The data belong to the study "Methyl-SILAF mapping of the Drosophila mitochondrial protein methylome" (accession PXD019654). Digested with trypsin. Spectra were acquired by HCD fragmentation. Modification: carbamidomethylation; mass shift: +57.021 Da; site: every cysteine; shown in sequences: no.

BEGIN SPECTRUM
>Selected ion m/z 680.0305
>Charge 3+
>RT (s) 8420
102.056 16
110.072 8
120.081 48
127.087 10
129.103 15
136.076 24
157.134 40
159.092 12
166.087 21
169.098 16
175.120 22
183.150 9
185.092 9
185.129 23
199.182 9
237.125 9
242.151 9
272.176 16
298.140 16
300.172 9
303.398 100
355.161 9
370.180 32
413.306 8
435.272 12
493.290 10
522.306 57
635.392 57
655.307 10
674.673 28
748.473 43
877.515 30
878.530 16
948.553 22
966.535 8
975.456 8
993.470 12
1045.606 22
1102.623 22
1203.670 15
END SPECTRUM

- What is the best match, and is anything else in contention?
  ALGGASGGYTTGPAELISFLR
P(correct): 0.99

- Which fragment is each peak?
  175.120	y1
435.272	y3
522.306	y4
635.392	y5
748.473	y6
877.515	y7
948.553	y8
1045.606	y9
1102.623	y10
1203.670	y11
185.129	b2
242.151	b3
993.470	b12
975.456	b12-H2O
157.134	a2
169.098	internal PA
298.140	internal PAE
355.161	internal GPAE
102.056	imm E
120.081	imm F
136.076	imm Y

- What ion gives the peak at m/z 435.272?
  m/z: 435.272 | Ion: y3 | Description: the last 3 residues (FLR), charge 1+